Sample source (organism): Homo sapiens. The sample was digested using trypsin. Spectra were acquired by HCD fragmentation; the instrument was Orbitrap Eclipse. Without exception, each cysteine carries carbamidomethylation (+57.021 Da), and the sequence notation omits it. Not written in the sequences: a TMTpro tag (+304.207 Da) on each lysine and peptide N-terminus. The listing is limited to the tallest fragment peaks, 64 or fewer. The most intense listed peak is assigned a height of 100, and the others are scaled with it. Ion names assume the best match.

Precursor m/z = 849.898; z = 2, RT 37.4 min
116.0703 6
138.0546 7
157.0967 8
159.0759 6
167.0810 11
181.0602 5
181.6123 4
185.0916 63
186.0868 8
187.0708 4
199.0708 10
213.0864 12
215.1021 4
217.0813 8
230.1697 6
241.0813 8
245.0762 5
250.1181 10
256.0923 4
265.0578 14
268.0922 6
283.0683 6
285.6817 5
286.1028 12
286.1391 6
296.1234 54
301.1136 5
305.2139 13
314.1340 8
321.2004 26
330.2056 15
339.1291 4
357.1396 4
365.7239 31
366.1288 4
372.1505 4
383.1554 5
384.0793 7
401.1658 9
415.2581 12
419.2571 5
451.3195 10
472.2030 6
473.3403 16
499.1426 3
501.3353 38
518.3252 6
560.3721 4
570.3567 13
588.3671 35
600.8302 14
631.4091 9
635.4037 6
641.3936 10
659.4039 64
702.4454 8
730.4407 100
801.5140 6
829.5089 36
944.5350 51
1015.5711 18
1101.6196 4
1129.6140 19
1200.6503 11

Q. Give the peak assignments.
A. {"y(1)": 116.07, "y(2)": 283.07, "y(4)": 499.14, "b(2)": 501.34, "b(3)": 588.37, "b(4)": 659.40, "b(5)": 730.44, "b(6)": 829.51, "b(7)": 944.54, "b(8)": 1015.57, "b(9)": 1129.61, "b(10)": 1200.65, "y(2)-H3PO4": 185.09, "y(2)-H2O": 265.06, "y(3)-H3PO4": 314.13, "y(4)-H3PO4": 401.17, "y(5)-H3PO4": 472.20, "b(3)-H2O": 570.36, "b(4)-H2O": 641.39, "a(2)": 473.34, "a(3)": 560.37, "a(4)": 631.41, "a(5)": 702.45, "a(6)": 801.51, "a(9)": 1101.62, "int SA": 159.08, "int AN": 186.09, "int DA": 187.07, "int SE-H2O": 199.07, "int VD": 215.10, "int SE": 217.08, "int AVD": 286.14, "int DAN": 301.11, "int DANA": 372.15, "int SES(+79.97)": 384.08, "whole tag": 305.21}

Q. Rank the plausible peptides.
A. {"PVSAAVDANASES(+79.97)P": "99%"}

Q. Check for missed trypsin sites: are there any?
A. No missed sites.

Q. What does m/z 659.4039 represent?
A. The m/z 659.4039 peak is b(4), meaning the first 4 residues (PVSA), charge 1+.